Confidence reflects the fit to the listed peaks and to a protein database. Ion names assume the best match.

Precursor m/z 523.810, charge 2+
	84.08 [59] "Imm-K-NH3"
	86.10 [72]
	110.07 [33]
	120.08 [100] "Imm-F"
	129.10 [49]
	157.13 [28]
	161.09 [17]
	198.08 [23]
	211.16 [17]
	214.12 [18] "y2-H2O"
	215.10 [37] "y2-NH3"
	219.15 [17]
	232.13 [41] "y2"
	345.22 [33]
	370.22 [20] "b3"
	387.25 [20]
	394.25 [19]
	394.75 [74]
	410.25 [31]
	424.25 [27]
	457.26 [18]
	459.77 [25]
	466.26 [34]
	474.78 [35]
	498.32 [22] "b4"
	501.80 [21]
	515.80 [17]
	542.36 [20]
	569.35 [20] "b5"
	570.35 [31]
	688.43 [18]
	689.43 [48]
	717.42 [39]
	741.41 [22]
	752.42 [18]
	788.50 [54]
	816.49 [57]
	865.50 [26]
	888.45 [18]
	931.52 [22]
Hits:
  RVNKAFVNV [99%]
Molecular formula: C47H79N15O12 | Monoisotopic mass: 1045.6033 Da | Share of listed intensity explained: 24% | Protein's organism: Homo sapiens | Neutral mass: 1045.605 Da | Residues the ladder does not order: R1-N3, F6-V7, N8-V9

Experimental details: This sample is of Homo sapiens origin. Sample conditions: run type: fraction series; strain: SK-N-MC expressing HLA-A*02:01; material: cells; health: Ewing sarcoma; treatment: interferon gamma; dose: 100 IU/mL; time: 24 h; extract: HLA class I peptides (bb7.2 immunoprecipitation); fraction: 6. There was no protease digestion in this experiment. Spectra were acquired by HCD fragmentation; the instrument was Orbitrap Fusion.